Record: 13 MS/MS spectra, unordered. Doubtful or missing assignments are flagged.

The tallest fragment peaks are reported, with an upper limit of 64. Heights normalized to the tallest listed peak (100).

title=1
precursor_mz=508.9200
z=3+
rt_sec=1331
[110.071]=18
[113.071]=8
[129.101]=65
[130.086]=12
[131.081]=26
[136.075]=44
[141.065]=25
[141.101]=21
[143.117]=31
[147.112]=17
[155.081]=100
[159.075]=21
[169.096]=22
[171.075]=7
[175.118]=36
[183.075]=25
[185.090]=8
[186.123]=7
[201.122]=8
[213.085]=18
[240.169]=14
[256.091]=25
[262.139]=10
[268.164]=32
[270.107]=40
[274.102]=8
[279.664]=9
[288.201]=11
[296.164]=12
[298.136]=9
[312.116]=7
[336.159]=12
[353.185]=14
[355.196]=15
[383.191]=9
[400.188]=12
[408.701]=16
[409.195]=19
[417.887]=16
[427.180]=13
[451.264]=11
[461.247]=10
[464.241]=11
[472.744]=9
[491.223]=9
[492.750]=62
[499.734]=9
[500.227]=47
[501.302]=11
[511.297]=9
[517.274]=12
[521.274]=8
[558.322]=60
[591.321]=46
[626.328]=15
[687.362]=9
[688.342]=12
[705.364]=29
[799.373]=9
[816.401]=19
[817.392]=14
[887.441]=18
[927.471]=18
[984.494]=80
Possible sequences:
* ASDPGLPAEEPK[+57.0215]EK	0.40
* ASDPGLPAEEPKE[+57.0215]K	0.35
Observed mass: 1523.738 Da
Ions assigned (top candidate): y1-H2O 129.101, y1-NH3 130.086, a2 131.081, b2-H2O 141.065, y1 147.112, b2 159.075, b3-H2O 256.091, int PGL 268.164, int DPG 270.107, b3 274.102, y4 2+ 279.664, int PAE 298.136, int DPGL 383.191, y6-NH3 2+ 400.188, y11 3+ 417.887, int PAEE 427.180, y8 2+ 492.750, y4 558.322, y11 2+ 626.328, y5 687.362, y6-NH3 799.373, y6 816.401, y7 887.441, y8 984.494

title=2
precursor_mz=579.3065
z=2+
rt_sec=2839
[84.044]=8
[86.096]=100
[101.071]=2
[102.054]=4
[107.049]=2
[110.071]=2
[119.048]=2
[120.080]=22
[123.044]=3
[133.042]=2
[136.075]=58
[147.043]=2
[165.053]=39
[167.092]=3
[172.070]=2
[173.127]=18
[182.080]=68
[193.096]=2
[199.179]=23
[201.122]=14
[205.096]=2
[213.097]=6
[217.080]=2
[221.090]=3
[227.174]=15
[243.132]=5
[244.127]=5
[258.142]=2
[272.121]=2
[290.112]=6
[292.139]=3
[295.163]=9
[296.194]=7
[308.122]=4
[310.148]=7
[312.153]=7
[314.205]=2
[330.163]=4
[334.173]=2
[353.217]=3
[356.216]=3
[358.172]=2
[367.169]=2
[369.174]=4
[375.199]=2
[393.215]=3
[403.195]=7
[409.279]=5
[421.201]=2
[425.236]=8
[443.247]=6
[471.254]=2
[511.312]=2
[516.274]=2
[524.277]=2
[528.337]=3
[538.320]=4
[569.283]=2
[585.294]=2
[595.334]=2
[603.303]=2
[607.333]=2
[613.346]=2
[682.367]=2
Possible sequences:
* LLESLGYSLY	0.99
Error: -2.7 ppm
Explained intensity: 69%
Bond coverage: 6 of 9
Observed mass: 1156.598 Da
Order not fixed by the main ion series: L5-G6, Y7-S8
Ions assigned: E-H2O immonium 84.044, L/I immonium 86.096, E immonium 102.054, Y immonium 136.075, int SL-CO 173.127, y1 182.080, int GY-CO 193.096, a2 199.179, int SL 201.122, int ES 217.080, int GY 221.090, b2 227.174, int LE 243.132, int SLG 258.142, int GYS-H2O 290.112, y2 295.163, int GYS 308.122, int LES-H2O 312.153, int LES 330.163, int LGY 334.173, b3 356.216, b4-H2O 425.236, b4 443.247, b5-H2O 538.320, b6 613.346

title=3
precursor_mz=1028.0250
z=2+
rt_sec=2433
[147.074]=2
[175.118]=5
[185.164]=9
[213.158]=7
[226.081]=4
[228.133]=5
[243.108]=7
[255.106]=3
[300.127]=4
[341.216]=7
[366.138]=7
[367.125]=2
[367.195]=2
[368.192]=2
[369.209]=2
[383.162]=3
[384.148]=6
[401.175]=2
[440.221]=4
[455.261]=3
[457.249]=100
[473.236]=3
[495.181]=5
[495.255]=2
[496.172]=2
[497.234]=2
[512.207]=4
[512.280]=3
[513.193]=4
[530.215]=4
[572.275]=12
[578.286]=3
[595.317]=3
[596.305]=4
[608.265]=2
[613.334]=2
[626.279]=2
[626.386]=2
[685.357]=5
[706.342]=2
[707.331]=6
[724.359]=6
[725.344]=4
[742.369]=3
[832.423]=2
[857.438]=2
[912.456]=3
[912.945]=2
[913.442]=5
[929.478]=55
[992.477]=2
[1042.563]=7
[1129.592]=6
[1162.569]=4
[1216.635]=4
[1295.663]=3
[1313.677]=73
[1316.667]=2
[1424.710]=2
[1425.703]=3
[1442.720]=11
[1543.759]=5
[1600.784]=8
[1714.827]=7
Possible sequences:
* LVQNGTEPSSLPFLDPNAR	0.99
Error: -3.8 ppm
Explained intensity: 81%
Bond coverage: 15 of 18
Observed mass: 2054.035 Da
Order not fixed by the main ion series: L1-V2, P16-A18
Ions assigned: y1 175.118, a2 185.164, b2 213.158, int VQ 228.133, int QN 243.108, int QNG 300.127, b3 341.216, int QNGT 401.175, y4-NH3 440.221, b4 455.261, y4 457.249, int PFLD 473.236, b5-NH3 495.255, b5 512.280, y5 572.275, b6-H2O 595.317, b6-NH3 596.305, y6 685.357, b7-H2O 724.359, b7-NH3 725.344, b7 742.369, y7 832.423, y8-NH3 912.456, y17-H2O 2+ 912.945, y8 929.478, y9 1042.563, y10 1129.592, y11 1216.635, y12-H2O 1295.663, y12 1313.677, y13-H2O 1424.710, y13-NH3 1425.703, y13 1442.720, y14 1543.759, y15 1600.784, y16 1714.827

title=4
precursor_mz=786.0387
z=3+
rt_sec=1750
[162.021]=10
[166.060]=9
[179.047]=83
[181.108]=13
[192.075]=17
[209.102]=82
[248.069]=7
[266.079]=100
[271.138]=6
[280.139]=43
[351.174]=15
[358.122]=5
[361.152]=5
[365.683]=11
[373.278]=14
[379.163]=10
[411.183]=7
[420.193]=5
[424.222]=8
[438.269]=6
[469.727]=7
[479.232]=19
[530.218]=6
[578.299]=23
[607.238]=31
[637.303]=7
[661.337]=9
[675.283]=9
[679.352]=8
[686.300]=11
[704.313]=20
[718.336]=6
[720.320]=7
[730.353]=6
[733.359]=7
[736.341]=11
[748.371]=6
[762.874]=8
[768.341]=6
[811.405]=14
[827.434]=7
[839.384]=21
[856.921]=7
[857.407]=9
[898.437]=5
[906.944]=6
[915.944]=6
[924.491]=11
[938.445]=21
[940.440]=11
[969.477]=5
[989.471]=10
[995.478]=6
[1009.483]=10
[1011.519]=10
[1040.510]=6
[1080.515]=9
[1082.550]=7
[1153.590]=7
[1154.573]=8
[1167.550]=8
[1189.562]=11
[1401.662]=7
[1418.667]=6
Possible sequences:
* AHAAQVTC[+57.0215]VAASPHKDSVFLSC[+57.0215]	0.99
Error: -6.7 ppm
Explained intensity: 64%
Bond coverage: 16 of 21
Observed mass: 2355.094 Da
Order not fixed by the main ion series: A1-H2, P13-H14, K15-V18
Ions assigned: y1 179.047, a2 181.108, b2 209.102, y2-H2O 248.069, y2 266.079, int AAQ 271.138, b3 280.139, b4 351.174, y3-H2O 361.152, y3 379.163, b8-H2O 2+ 411.183, b8 2+ 420.193, b9 2+ 469.727, b5 479.232, b6 578.299, b7-H2O 661.337, b7 679.352, b8 839.384, b17-H2O 2+ 857.407, b18-H2O 2+ 906.944, b18 2+ 915.944, b9 938.445, b19 2+ 989.471, b10 1009.483, b11 1080.515, b12 1167.550, y10 1189.562, b14 1401.662, y13 1418.667

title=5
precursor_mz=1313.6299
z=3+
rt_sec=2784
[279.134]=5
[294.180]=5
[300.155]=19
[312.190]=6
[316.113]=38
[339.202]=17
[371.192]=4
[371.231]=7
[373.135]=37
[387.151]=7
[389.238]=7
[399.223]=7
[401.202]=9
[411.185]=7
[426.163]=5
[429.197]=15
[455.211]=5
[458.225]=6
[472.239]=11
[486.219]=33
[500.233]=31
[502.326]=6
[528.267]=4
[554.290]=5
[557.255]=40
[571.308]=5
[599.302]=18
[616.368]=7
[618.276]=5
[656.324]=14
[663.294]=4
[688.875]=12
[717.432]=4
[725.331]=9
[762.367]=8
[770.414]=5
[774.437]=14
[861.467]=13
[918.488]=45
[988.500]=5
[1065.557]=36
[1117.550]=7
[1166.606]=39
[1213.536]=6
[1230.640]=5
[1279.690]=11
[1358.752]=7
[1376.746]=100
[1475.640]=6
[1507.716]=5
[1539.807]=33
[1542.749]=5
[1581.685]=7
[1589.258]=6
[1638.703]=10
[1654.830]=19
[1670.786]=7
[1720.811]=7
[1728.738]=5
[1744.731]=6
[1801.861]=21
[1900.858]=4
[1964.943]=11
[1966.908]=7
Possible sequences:
* VAIDAEYRHIDCAYFYENQHEVGEAIQEKIQEK	0.60
Observed mass: 3937.868 Da
Ions assigned: a4 371.231, b4 399.223, b9 2+ 528.267, a6 571.308, b6 599.302, b7 762.367, y6 774.437, y26 2+ 1589.258, y27 2+ 1670.786

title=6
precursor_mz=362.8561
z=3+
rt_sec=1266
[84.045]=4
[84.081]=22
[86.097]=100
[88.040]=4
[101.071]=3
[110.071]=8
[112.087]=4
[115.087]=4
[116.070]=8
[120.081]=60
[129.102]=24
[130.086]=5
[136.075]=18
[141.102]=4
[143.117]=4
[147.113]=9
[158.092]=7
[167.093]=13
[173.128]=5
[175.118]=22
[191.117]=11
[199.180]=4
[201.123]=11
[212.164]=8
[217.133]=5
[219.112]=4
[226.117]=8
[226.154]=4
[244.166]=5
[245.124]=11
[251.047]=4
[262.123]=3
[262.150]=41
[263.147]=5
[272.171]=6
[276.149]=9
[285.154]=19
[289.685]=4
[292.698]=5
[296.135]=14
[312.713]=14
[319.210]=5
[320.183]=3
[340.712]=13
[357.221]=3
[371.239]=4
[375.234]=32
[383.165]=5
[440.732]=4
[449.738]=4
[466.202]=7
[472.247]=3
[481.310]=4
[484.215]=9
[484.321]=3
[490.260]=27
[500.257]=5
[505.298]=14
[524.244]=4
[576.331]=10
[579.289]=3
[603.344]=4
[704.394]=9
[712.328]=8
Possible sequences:
* STH[+57.0215]TLDLSR	0.75
* [+57.0215]-STHTLDLSR	0.15
Observed mass: 1085.546 Da
Ions assigned (top candidate): L/I immonium 86.097, D immonium 88.040, H immonium 110.071, R-NH3 immonium 112.087, y1-NH3 158.092, int LS-CO 173.128, y1 175.118, int LS 201.123, y2-NH3 245.124, y2 262.150, int TH[+57.0215] 296.135, y3-H2O 357.221, y3 375.234, b3 383.165, y7-H2O 2+ 440.732, y7 2+ 449.738, b4-H2O 466.202, y4-H2O 472.247, b4 484.215, y4 490.260, y8 2+ 500.257, int H[+57.0215]TLD 524.244, b5-H2O 579.289, y5 603.344, y6 704.394, b6 712.328

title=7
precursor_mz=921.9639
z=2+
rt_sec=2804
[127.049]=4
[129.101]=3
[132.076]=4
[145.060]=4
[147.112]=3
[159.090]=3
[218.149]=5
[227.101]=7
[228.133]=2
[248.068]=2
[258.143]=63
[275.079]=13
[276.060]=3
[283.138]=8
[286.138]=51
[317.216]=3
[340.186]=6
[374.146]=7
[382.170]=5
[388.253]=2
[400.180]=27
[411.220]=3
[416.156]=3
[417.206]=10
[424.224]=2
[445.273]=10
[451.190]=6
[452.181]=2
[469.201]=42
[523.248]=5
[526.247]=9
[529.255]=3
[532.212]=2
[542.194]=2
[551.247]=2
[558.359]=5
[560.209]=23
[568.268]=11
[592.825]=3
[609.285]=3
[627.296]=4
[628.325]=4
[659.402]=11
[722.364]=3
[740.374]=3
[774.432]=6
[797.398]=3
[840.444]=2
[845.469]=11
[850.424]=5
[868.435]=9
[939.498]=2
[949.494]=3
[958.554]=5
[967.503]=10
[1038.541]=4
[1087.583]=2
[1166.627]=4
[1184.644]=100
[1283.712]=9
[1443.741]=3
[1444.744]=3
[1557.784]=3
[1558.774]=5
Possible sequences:
* [+57.0215]-DLNC[+57.0215]VPEIADTLGAVAK	0.50
* D[+57.0215]LNC[+57.0215]VPEIADTLGAVAK	0.15
Observed mass: 1841.913 Da
Ions assigned (top candidate): y1-H2O 129.101, a1 145.060, y1 147.112, y2 218.149, int PE 227.101, int LN 228.133, a2 258.143, int NC[+57.0215] 275.079, b2 286.138, y3 317.216, int PEI 340.186, int NC[+57.0215]V 374.146, b3-H2O 382.170, y4 388.253, b3 400.180, int PEIA 411.220, y5 445.273, int PEIAD 526.247, a4 532.212, b4-H2O 542.194, y6 558.359, b4 560.209, y12 2+ 592.825, int PEIADT 627.296, y7 659.402, y8 774.432, y9 845.469, y10 958.554, y11 1087.583, y12-H2O 1166.627, y12 1184.644, y13 1283.712, y14 1443.741, y14 isotope 1444.744, y15 1557.784, y15 isotope 1558.774

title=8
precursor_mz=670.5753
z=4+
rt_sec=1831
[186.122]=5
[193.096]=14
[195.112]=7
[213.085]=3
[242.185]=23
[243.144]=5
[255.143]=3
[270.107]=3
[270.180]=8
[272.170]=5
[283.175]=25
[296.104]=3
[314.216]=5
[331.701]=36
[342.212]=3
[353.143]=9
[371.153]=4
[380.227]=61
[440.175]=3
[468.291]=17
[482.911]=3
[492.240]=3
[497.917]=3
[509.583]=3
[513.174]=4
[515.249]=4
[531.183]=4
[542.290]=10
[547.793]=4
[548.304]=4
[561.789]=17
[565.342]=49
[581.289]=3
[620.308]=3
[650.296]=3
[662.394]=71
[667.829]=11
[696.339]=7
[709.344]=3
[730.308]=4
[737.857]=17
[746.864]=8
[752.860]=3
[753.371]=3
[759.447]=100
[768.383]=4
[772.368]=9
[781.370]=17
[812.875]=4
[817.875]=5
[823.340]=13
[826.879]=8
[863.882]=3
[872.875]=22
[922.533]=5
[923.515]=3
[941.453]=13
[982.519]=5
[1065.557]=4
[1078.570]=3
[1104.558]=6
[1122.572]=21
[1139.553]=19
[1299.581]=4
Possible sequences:
* SSGIHVAALVVGEC[+57.0215]C[+57.0215]PTPSHWSATR	0.90
Error: +1.0 ppm
Explained intensity: 11%
Bond coverage: 7 of 24
Observed mass: 2678.272 Da
Order not fixed by the main ion series: S1-V10, G12-E13, P16-T17, P18-H20, W21-R25
Ions assigned: y5 620.308, y11 2+ 650.296, y12 2+ 730.308, y14 2+ 823.340, y15 2+ 872.875, y8 941.453, y10 1139.553, y11 1299.581

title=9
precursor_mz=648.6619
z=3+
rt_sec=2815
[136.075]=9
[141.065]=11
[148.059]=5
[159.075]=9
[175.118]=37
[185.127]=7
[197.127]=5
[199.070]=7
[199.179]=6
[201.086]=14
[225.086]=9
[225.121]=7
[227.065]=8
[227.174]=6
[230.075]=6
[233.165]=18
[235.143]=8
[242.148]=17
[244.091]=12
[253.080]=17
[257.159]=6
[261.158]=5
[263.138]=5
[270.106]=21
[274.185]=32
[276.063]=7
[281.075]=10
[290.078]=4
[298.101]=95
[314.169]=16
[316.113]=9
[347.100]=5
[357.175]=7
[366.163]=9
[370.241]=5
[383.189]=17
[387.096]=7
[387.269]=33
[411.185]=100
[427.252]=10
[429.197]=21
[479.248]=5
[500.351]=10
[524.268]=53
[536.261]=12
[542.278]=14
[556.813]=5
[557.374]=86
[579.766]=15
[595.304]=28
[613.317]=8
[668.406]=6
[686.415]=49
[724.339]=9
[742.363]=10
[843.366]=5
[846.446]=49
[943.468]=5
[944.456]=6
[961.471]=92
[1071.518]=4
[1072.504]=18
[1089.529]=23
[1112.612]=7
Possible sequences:
* EE[+57.0215]LIAELQDC[+57.0215]EGLIVR	0.35
* E[+57.0215]ELIAELQDC[+57.0215]EGLIVR	0.25
* [+57.0215]-EELIAELQDC[+57.0215]EGLIVR	0.15
Observed mass: 1942.964 Da
Ions assigned (top candidate): y1 175.118, int IA 185.127, int LI-CO 199.179, int AE 201.086, int LI 227.174, int LQ 242.148, int QD 244.091, y2-NH3 257.159, y2 274.185, int DC[+57.0215] 276.063, int C[+57.0215]E 290.078, b2-H2O 298.101, int IAE 314.169, b2 316.113, int C[+57.0215]EG 347.100, int LQD 357.175, y3-NH3 370.241, y3 387.269, b3-H2O 411.185, int LIAE 427.252, b3 429.197, y4 500.351, b4-H2O 524.268, y9-H2O 2+ 536.261, b4 542.278, y5 557.374, b5-H2O 595.304, b5 613.317, y6-H2O 668.406, y6 686.415, b6-H2O 724.339, b6 742.363, y7 846.446, y8-H2O 943.468, y8 961.471, y9-H2O 1071.518, y9-NH3 1072.504, y9 1089.529

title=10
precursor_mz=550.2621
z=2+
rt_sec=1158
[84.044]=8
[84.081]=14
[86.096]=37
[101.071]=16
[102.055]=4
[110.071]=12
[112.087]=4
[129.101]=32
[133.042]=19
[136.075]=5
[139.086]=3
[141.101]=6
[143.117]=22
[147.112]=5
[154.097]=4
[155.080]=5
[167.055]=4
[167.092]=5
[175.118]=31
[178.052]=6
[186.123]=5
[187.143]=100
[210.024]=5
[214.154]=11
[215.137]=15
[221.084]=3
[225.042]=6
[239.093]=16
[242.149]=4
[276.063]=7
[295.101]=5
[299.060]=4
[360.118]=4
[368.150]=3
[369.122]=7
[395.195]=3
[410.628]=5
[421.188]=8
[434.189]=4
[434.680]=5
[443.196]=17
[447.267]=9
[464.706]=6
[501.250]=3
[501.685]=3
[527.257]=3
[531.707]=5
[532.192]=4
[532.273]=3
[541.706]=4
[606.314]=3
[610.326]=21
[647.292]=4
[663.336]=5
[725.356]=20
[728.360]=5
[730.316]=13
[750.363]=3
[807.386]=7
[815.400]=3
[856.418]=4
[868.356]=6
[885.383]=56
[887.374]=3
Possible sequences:
* TLC[+57.0215]DYSK[+57.0215]R	0.75
Observed mass: 1098.510 Da
Ions assigned: L/I immonium 86.096, R-NH3 immonium 112.087, C(cam) immonium 133.042, Y immonium 136.075, y1 175.118, a2 187.143, b2 215.137, int C[+57.0215]D 276.063, y6-H2O 2+ 434.189, y6-NH3 2+ 434.680, y6 2+ 443.196, y3 447.267, y4 610.326, y5 725.356, y6-NH3 868.356, y6 885.383

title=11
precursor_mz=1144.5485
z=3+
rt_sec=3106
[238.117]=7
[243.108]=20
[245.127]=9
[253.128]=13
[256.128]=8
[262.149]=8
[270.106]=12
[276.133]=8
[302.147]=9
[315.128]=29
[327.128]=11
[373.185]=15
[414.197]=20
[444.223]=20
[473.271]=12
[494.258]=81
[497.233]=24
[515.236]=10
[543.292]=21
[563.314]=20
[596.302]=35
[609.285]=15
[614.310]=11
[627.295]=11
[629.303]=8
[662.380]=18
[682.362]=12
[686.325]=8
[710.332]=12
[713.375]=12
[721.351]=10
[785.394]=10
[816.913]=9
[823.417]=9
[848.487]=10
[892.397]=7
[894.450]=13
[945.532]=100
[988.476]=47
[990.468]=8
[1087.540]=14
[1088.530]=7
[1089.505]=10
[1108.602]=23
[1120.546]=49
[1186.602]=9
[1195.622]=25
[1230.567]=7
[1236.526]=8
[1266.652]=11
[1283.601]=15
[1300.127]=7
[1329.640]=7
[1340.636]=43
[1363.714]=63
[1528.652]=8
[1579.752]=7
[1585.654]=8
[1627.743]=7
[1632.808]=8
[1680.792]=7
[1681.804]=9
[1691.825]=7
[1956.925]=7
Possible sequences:
* [+57.0215]-GQPFGAAVSTAGEVVFQTGMVGYPEALTDPSYK	0.35
Observed mass: 3430.624 Da
Ions assigned: b2 243.108, int FGA 276.133, int PFG 302.147, int QPF 373.185, int PFGAA 444.223, y4 494.258, int PFGAAV 543.292, y5 609.285, int PEALTD 627.295, b7 686.325, y6 710.332, b8 785.394, y7 823.417, y8 894.450, y10 1120.546, b13 1230.567, y11 1283.601, b14 1329.640, y12 1340.636, y15 1627.743

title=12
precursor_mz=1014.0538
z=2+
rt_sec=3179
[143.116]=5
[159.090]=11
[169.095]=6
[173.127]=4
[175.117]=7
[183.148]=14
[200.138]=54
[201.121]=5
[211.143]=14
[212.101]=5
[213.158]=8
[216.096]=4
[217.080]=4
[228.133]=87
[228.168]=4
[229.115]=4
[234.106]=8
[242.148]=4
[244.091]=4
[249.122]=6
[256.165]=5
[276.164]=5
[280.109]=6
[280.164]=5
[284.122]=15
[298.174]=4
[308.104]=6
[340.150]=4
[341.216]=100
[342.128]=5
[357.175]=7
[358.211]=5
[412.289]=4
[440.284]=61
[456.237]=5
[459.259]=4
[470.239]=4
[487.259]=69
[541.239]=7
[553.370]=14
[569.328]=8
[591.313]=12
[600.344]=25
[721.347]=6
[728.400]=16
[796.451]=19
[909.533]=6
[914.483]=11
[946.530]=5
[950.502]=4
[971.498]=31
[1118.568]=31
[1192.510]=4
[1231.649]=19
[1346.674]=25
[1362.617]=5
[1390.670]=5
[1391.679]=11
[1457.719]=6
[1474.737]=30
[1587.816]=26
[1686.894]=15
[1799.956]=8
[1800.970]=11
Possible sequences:
* [+57.0215]-AVIVIQDIFGWQLPNTR	0.75
Observed mass: 2026.093 Da
Ions assigned: W immonium 159.090, y1 175.117, int LP-CO 183.148, a2 200.138, int DI-CO 201.121, int LP 211.143, int PN 212.101, int VI 213.158, int NT 216.096, b2 228.133, int DI 229.115, int IQ 242.148, int QD 244.091, y2 276.164, b3 341.216, int IQD 357.175, a4 412.289, b4 440.284, y4 487.259, b5 553.370, y5 600.344, y6 728.400, b7 796.451, b8 909.533, y7 914.483, y8 971.498, y9 1118.568, y10 1231.649, y11 1346.674, y12-NH3 1457.719, y12 1474.737, y13 1587.816, y14 1686.894, y15 1799.956, y15 isotope 1800.970

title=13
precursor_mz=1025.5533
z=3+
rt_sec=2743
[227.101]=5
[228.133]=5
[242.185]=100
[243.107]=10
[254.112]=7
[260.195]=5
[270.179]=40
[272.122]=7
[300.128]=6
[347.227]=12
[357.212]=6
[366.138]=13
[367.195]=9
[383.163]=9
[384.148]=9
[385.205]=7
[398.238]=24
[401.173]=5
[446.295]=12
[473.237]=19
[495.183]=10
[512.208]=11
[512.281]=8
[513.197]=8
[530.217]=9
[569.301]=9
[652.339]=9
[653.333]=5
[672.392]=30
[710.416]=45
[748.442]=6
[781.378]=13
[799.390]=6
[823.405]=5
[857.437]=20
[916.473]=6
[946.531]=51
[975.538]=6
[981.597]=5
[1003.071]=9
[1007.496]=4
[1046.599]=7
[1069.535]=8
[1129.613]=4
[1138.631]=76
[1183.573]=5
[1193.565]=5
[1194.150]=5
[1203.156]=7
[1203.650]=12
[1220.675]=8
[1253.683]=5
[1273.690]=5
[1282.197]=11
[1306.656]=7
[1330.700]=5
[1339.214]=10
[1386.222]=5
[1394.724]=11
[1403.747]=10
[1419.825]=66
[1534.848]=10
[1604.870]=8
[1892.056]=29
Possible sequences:
* [+57.0215]-LVQNGTEPSSLPFLDPNARPLVPEVSIK	0.70
Observed mass: 3073.638 Da
Ions assigned: int EP 227.101, int VQ 228.133, a2 242.185, int QN 243.107, int PSS-H2O 254.112, y2 260.195, b2 270.179, int PSS 272.122, int QNG 300.128, y3 347.227, int PSSL 385.205, b3 398.238, int QNGT 401.173, y4 446.295, int PFLD 473.237, b4 512.281, b5 569.301, b6-H2O 652.339, y6 672.392, y13 2+ 710.416, b7-H2O 781.378, b7 799.390, y17 2+ 946.531, y9 981.597, y18 2+ 1003.071, y19 2+ 1046.599, y21-H2O 2+ 1129.613, y21 2+ 1138.631, y22-H2O 2+ 1194.150, y22 2+ 1203.156, y22 2+ isotope 1203.650, y23 2+ 1253.683, y24 2+ 1282.197, b24-NH3 2+ 1306.656, y25-NH3 2+ 1330.700, y25 2+ 1339.214, y26-NH3 2+ 1394.724, y13 1419.825, y14 1534.848, y17 1892.056

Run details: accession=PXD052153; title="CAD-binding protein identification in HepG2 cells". Taxonomy: Homo sapiens. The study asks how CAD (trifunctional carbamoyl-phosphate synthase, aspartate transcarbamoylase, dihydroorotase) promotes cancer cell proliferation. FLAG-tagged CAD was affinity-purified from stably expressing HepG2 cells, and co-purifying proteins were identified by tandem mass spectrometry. Experimental condition: strain: HepG2; material: cell lysate; genotype: stable expression of FLAG-tagged CAD; treatment: pull-down with bait FLAG-CAD; extract: anti-FLAG M2 affinity purification, on-bead tryptic digest. The protease used was trypsin. The instrument was Q Exactive, and the fragmentation method was HCD.